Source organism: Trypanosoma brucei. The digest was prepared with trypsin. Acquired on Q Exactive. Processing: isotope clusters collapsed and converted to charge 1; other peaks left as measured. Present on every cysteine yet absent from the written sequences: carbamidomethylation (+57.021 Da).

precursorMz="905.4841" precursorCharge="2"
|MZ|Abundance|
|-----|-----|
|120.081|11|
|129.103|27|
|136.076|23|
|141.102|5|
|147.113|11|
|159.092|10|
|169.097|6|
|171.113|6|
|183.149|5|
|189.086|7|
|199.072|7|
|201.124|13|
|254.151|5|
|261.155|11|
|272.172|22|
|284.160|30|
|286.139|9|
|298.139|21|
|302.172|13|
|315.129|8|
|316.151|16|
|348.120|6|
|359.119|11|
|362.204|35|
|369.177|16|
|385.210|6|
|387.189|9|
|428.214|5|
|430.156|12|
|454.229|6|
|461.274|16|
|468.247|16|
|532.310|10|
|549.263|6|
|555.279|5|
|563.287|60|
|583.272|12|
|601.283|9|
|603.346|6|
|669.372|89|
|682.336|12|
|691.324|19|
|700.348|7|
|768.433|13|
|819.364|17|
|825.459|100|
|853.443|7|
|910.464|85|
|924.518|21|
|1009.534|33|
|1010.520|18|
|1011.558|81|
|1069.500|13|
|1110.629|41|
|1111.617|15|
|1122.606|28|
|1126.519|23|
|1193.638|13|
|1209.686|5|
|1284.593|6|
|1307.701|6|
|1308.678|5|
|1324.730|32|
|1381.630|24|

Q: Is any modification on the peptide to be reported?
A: No modifications to list.

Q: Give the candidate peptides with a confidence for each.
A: ESVAVDVVSVGVPSNVPR [0.90]

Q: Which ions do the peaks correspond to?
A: 825.459 y8; 669.372 y6; 1011.558 y10; 1110.629 y11; 1324.730 y13; 284.160 internal-VPS; 272.172 y2; 924.518 y9; 298.139 b3-H2O; 369.177 b4-H2O; 316.151 b3; 468.247 b5-H2O; 768.433 y7; 583.272 b6-H2O; 682.336 b7-H2O; 286.139 internal-AVD; 387.189 b4; 601.283 b6; 199.072 b2-H2O; 700.348 b7; 189.086 a2; 171.113 internal-VA; 1307.701 b14-H2O; 385.210 internal-VAVD; 1209.686 y12; 254.151 internal-GVP; 555.279 y5-NH3

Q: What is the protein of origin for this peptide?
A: Proteasome regulatory non-ATP-ase subunit 10 (Tb08.12O16.130, Q57YH3), residues 135 to 152.

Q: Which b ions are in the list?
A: b3, b4, b6 and b7.